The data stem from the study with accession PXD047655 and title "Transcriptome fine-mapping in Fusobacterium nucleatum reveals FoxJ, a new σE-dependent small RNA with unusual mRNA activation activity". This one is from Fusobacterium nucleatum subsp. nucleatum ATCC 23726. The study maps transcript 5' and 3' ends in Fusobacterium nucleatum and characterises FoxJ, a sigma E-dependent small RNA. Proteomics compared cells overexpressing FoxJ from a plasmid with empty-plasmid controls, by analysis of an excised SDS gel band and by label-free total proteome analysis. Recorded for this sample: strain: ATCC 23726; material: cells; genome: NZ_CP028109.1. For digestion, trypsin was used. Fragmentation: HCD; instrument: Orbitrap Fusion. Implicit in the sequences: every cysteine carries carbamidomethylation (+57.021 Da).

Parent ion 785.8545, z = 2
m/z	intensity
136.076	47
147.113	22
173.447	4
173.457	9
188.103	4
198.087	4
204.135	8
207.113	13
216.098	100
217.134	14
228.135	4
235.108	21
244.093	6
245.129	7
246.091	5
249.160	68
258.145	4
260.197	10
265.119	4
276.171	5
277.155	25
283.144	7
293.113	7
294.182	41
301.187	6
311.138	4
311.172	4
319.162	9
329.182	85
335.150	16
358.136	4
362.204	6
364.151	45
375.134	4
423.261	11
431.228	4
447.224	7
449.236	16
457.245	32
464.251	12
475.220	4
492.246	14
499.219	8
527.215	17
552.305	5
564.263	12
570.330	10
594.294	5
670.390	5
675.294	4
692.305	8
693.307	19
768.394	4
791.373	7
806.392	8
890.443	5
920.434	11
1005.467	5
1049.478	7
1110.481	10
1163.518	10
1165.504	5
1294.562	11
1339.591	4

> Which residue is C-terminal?
That is lysine (K).

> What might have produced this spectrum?
* YIMNENIEDSSQK	firm

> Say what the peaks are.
[(249.160, "a2"), (136.076, "immonium Y"), (277.155, "b2"), (147.113, "y1"), (693.307, "y6"), (449.236, "y4"), (564.263, "y5"), (1294.562, "y11"), (920.434, "y8"), (1163.518, "y10"), (806.392, "y7"), (1049.478, "y9"), (362.204, "y3"), (258.145, "y2-NH3"), (375.134, "int. MNE"), (431.228, "y4-H2O"), (675.294, "y6-H2O"), (358.136, "int. NEN")]